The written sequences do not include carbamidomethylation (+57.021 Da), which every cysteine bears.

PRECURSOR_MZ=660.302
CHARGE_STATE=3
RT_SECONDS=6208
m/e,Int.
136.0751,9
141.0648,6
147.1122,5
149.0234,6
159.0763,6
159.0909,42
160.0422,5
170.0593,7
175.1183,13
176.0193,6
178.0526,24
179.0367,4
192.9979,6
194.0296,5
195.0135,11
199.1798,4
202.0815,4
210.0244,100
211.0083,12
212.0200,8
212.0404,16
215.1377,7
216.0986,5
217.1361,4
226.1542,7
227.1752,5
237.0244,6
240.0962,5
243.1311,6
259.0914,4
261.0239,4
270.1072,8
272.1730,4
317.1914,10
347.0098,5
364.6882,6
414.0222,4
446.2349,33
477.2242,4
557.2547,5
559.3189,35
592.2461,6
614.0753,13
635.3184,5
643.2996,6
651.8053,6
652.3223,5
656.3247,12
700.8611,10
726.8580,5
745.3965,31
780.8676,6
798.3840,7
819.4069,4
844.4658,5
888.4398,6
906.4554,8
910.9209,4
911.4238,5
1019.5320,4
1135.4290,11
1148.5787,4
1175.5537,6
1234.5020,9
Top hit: GTEMCPKSEDVWLEAAR
Certainty: near certain, 99%
Mods: only the fixed ones
Chemical formula: C83H131N23O29S2
Calculated monoisotopic mass: 1977.8924 Da
Share of listed intensity explained: 41%
Backbone bonds with an ion: 10 of 16
Neutral mass: 1977.884 Da
Order taken from the database: G1-T2, E3-M4, P6-K7, S8-D10
Peaks accounted for: b2-H2O 141.0648, b2 159.0763, Imm-W 159.0909, y1 175.1183, b3-H2O 270.1072, y3 317.1914, y6-NH3(2+) 364.6882, y4 446.2349, internal PKSED 557.2547, y5 559.3189, internal PKSEDV 656.3247, y12(2+) 700.8611, y6 745.3965, y13(2+) 780.8676, y7 844.4658, y15(2+) 910.9209, y15(2+) isotope 911.4238, b10 1135.4290, y10 1175.5537, b11 1234.5020

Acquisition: Species in the dataset: Homo sapiens and Mus musculus. Digestion was done with trypsin. Run on Q Exactive.